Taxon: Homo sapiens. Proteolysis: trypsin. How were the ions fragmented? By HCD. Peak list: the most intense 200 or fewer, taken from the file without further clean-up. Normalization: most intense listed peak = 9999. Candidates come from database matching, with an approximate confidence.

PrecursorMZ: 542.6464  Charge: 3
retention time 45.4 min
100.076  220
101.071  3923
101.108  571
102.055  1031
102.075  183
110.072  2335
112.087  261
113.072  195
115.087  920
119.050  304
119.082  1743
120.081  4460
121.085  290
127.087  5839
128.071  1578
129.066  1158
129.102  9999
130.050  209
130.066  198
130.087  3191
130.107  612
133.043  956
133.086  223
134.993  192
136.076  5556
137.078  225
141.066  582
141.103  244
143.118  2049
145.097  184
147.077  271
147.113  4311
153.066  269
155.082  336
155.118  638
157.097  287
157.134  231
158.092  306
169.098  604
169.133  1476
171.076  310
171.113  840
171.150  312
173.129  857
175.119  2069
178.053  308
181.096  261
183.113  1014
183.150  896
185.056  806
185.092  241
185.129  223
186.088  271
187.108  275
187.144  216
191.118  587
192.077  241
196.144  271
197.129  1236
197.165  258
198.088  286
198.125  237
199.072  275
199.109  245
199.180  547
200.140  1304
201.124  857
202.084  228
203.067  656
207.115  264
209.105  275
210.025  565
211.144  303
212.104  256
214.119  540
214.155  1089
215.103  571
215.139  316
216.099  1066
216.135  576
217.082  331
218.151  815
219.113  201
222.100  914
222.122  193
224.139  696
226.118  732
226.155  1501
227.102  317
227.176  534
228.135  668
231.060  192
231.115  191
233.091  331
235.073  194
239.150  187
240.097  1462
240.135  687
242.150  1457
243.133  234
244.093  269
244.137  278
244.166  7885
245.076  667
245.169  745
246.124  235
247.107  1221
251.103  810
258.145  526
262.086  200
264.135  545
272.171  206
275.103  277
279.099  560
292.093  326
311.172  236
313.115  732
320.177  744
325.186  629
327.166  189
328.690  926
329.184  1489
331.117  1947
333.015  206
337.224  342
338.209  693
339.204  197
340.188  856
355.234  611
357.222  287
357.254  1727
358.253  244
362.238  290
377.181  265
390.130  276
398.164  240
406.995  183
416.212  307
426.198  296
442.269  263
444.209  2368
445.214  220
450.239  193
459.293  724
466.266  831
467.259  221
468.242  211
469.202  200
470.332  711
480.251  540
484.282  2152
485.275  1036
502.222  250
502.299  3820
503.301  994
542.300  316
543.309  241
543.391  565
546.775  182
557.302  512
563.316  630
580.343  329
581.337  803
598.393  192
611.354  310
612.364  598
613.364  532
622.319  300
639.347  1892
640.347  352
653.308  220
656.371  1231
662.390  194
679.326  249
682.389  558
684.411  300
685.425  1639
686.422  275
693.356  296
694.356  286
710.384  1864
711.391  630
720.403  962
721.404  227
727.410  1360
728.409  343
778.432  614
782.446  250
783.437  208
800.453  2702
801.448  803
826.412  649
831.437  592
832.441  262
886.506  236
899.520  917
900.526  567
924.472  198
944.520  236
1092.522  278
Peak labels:
129.102 y1-H2O
244.166 y2
147.113 y1
101.071 Q immonium
130.087 y1-NH3
800.453 y7
444.209 internal DSQI
639.347 b5-NH3
710.384 b6-NH3
357.254 y3
685.425 y6
226.155 y2-H2O
329.184 internal SQI
727.410 b6
656.371 b5
485.275 internal IDQK
328.690 b5++
899.520 y8
245.169 y2 13C
320.177 b5-NH3++
470.332 y4
711.391 b6-NH3 13C
355.234 internal QIL
101.108 K immonium
900.526 y8 13C
640.347 b5-NH3 13C
728.409 b6 13C
686.422 y6 13C
442.269 internal SQIL
782.446 y7-H2O
358.253 y3 13C
311.172 internal SQI-H2O
445.214 internal DSQI 13C
924.472 b8-NH3
598.393 y5
102.075 Q immonium 13C
Hits: {"[Carbamyl]-KIDQKAVDSQILPK": 0.95}
Modifications: carbamylation on the N-terminus
Elemental formula: C71H124N20O23
Calculated mass: 1624.9148 Da
Precursor error: +1.6 ppm
Species: Homo sapiens
Observed mass: 1624.917 Da